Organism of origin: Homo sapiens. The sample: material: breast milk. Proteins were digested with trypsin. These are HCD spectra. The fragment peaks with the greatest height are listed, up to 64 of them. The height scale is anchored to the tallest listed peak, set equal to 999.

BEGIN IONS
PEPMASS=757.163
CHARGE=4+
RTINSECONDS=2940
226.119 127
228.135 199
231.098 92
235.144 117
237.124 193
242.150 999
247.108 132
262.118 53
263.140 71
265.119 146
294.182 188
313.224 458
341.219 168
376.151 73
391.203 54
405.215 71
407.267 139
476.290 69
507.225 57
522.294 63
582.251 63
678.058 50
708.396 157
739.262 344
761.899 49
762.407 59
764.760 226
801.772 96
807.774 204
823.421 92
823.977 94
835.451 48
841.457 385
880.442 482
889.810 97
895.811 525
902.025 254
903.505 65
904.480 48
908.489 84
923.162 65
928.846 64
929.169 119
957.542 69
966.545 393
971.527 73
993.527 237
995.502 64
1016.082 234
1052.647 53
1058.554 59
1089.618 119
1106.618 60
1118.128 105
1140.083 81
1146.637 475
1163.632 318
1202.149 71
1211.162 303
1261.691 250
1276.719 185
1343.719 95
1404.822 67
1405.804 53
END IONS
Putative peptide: LGAVYTEGGFVEGVNKKLGLLGDSVDIFK - 99%
Formula: C139H221N33O42 | Calculated mass: 3024.6172 Da | Matched intensity: 80% | From protein: Bile salt-activated lipase (CEL, P19835) | Protein positions: 23-51
Peak identities: 228.135 GAV internal | 231.098 TE internal | 235.144 VY-CO internal | 237.124 YT-CO internal | 242.150 b3 | 247.108 YT-H2O internal | 262.118 GGF internal | 263.140 VY internal | 265.119 YT internal | 294.182 y2 | 313.224 a4 | 341.219 b4 | 407.267 y3 | 522.294 y4 | 708.396 y6 | 764.760 y22 3+ | 807.774 y23 3+ | 823.421 y7 | 823.977 y15 2+ | 835.451 b25 3+ | 841.457 y24 3+ | 880.442 y8 | 895.811 y25 3+ | 902.025 y17 2+ | 957.542 y18-H2O 2+ | 966.545 y18 2+ | 971.527 y28 3+ | 993.527 y9 | 1016.082 y19 2+ | 1089.618 y20 2+ | 1106.618 y10 | 1118.128 y21 2+ | 1146.637 y22 2+ | 1163.632 y11 | 1202.149 y23-H2O 2+ | 1211.162 y23 2+ | 1261.691 y24 2+ | 1276.719 y12 | 1404.822 y13